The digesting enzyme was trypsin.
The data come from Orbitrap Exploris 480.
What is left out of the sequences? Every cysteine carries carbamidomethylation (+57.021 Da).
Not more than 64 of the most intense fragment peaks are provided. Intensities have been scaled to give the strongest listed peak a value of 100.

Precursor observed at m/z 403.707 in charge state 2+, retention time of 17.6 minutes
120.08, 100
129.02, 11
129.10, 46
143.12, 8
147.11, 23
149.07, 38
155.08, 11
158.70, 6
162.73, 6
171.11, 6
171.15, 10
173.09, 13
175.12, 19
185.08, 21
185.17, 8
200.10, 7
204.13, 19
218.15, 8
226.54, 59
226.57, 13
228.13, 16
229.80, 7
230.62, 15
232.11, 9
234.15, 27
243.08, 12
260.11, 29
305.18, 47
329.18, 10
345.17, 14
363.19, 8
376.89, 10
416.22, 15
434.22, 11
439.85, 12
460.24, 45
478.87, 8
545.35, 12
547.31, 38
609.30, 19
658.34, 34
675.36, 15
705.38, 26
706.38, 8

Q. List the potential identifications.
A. MQLETGK 99%

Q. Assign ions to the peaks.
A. 305.18 y3; 129.10 y1-H2O; 547.31 y5; 658.34 y6-NH3; 260.11 b2; 147.11 y1; 204.13 y2; 416.22 y4-H2O; 675.36 y6; 243.08 b2-NH3; 434.22 y4; 329.18 y6-H2O 2+; 232.11 a2